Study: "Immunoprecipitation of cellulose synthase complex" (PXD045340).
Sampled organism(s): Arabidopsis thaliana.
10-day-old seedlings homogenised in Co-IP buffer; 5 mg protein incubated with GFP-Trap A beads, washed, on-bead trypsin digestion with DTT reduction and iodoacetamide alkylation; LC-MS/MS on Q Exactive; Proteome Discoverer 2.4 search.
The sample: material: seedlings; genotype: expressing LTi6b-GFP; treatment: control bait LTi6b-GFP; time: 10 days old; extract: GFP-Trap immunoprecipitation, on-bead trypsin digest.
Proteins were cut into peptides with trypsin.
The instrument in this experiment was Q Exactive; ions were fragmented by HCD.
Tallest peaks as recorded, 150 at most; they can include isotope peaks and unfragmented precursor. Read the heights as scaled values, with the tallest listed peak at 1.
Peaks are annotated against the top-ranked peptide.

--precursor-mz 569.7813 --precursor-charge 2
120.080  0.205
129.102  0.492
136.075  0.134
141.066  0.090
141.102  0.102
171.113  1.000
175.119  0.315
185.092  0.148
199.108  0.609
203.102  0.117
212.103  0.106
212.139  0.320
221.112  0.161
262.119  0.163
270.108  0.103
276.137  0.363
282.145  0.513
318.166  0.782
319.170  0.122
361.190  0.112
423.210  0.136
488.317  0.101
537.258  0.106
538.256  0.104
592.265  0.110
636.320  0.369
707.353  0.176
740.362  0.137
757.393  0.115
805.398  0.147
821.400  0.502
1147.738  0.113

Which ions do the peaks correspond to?
120.08: F immonium | 203.10: y2-H2O | 212.14: b2-CH4SO | 221.11: y2 | 276.14: b2 | 318.17: y3 | 319.17: y3 M+1 | 361.19: int. FNV | 423.21: b3 | 537.26: b4 | 636.32: b5 | 707.35: b6 | 821.40: b7

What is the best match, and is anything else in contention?
- M[Oxidation]KFNVANPTT (prob. 99%)

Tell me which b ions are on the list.
b2, b3, b4, b5, b6 and b7.

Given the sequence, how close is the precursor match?
The theoretical m/z is 569.7817, which gives an error of -0.7 ppm.